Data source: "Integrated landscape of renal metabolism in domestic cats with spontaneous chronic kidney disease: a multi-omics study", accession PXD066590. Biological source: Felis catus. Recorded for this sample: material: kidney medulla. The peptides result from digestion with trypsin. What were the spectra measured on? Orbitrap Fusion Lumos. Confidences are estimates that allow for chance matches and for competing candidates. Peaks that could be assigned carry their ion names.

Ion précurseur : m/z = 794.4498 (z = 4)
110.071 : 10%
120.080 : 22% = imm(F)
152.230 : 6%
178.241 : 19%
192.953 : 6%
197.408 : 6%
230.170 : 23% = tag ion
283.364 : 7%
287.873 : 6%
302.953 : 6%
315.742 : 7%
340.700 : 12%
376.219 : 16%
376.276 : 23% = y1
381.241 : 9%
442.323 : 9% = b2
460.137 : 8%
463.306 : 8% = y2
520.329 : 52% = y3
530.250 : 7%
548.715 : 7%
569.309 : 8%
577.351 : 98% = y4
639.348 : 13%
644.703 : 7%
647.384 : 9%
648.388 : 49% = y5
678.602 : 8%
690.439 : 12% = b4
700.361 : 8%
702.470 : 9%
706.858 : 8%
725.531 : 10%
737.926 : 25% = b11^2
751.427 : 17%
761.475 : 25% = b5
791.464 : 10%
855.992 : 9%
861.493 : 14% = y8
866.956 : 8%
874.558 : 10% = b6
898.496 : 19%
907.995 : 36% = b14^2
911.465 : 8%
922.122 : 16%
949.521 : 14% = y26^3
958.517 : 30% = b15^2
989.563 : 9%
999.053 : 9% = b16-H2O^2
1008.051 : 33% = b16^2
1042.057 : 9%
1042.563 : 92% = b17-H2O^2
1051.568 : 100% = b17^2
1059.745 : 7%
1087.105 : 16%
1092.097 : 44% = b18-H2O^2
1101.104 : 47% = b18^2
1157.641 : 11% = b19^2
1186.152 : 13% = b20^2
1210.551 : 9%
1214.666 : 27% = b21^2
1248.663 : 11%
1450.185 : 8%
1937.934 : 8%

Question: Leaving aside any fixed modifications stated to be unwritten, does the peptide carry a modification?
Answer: Yes. Modification(s): a TMT 6/10/11-plex tag on the N-terminus and a TMT 6/10/11-plex tag on K27.

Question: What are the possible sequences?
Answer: [TMT6plex]-VLTFALSEEVRPQDTVSVIGGVAGGSK[TMT6plex]
Confidence: near certain, 99%

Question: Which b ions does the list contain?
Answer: b2, b4, b5, b6, b11, b14, b15, b16, b17, b18, b19, b20 and b21.

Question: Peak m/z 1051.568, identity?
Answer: The signal at m/z 1051.568 corresponds to b17^2, namely the first 17 residues (VLTFALSEEVRPQDTVS), charge 2+.